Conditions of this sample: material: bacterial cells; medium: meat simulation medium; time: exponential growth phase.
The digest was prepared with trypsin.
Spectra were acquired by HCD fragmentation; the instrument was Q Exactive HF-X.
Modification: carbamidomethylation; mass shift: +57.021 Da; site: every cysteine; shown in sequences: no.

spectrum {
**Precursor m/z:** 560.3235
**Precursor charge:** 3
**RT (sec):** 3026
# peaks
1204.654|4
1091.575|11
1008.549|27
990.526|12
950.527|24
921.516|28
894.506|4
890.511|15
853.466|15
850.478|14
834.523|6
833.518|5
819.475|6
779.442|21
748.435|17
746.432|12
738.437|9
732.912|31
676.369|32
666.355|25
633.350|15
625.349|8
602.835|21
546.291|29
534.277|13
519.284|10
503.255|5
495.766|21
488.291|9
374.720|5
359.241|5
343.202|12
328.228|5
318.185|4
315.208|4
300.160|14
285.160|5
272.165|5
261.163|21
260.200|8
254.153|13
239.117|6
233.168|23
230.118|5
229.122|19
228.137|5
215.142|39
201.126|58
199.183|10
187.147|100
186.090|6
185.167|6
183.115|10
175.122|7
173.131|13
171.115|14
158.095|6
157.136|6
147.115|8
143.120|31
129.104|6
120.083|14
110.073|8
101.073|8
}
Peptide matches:
1) TIIFITHDLHEALR, very strong
Modified residues: none
Molecular formula: C77H123N21O21
Error: +16.9 ppm
Intensity explained: 47%
Peak identities: 175.122 = y1; 488.291 = y4; 625.349 = y5; 738.437 = y6; 853.466 = y7; 990.526 = y8; 495.766 = y8^2+; 1091.575 = y9; 546.291 = y9^2+; 1204.654 = y10; 602.835 = y10^2+; 676.369 = y11^2+; 732.912 = y12^2+; 215.142 = b2; 328.228 = b3; 158.095 = y1-NH3; 187.147 = a2; 229.122 = int(DL); 233.168 = int(IF-CO); 239.117 = int(TH); 261.163 = int(IF); 110.073 = immonium H; 120.083 = immonium F
Probably mixed in: ISAALFSGDIK (2+, m/z 561.32): 147.115 = y1; 201.126 = b2; 260.200 = y2; 272.165 = b3; 343.202 = b4; 519.284 = y5; 666.355 = y6; 779.442 = y7; 850.478 = y8; 921.516 = y9; 1008.549 = y10